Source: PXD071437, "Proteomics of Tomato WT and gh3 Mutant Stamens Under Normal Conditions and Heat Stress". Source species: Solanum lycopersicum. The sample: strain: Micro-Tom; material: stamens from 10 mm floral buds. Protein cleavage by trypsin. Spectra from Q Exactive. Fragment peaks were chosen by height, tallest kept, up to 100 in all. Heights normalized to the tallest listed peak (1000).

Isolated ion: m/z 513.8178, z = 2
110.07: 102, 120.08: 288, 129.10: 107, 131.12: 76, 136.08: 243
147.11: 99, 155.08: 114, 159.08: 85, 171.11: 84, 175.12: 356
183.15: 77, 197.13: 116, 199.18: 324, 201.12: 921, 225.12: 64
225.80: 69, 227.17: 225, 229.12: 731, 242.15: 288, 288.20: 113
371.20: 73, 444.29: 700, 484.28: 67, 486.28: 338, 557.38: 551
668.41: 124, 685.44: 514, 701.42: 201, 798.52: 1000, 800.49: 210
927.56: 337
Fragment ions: 175.12 (y1 +R), 288.20 (y2 +L), 444.29 (y4 +GV), 557.38 (y5 +L), 685.44 (y6 +Q), 798.52 (y7 +L), 927.56 (y8 +E), 229.12 (b2 +VE), 668.41 (y6-NH3), 201.12 (a2), 171.11 (int(LG)), 242.15 (int(LQ)), 371.20 (int(ELQ)), 484.28 (int(ELQL))
Best hit: VELQLGVLR
Posterior probability: 0.99
Runners-up: none
Molecular formula: C46H83N13O13 | Calculated monoisotopic mass: 1025.6233 Da | Error: -2.2 ppm | Protein: SAC domain-containing protein (A0A3Q7F671) | Location: 379-387 | Neutral mass: 1025.621 Da | Stretches of unproven order: G6-V7